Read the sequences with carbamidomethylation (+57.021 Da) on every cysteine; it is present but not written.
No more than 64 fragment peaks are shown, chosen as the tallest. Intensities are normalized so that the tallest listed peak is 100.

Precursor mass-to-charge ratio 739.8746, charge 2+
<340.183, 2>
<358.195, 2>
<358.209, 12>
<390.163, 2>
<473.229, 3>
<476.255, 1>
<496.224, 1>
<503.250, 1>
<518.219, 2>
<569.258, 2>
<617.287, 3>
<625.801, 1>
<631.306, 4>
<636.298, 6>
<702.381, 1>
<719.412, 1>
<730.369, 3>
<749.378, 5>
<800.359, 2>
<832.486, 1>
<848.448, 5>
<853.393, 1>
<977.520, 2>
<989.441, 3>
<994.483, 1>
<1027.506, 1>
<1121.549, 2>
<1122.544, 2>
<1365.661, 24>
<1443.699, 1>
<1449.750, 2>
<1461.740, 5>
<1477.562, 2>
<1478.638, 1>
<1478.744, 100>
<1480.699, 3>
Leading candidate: LPEYQVIYDPNK (very strong)
Chemical formula: C69H103N15O21
Organism: Akkermansia muciniphila
Ion assignments: 340.18 [b3] | 358.21 [y3] | 390.16 [internal-PEY] | 473.23 [y4] | 503.25 [b4] | 518.22 [internal-PEYQ] | 617.29 [internal-PEYQV] | 625.80 [y10-H2O 2+] | 631.31 [b5] | 636.30 [y5] | 702.38 [a6] | 730.37 [b6] | 749.38 [y6] | 848.45 [y7] | 1121.55 [b9] | 1122.54 [y9-NH3] | 1365.66 [y11] | 1478.74 [parent]

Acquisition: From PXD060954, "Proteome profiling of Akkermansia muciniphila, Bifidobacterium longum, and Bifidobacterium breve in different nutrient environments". The sample is from Akkermansia muciniphila ATCC BAA-835. Sample details: strain: ATCC BAA-835; treatment: monoculture; medium: BHI base medium; material: cell pellet; time: 24 h. enzyme=trypsin. Acquired on timsTOF Pro.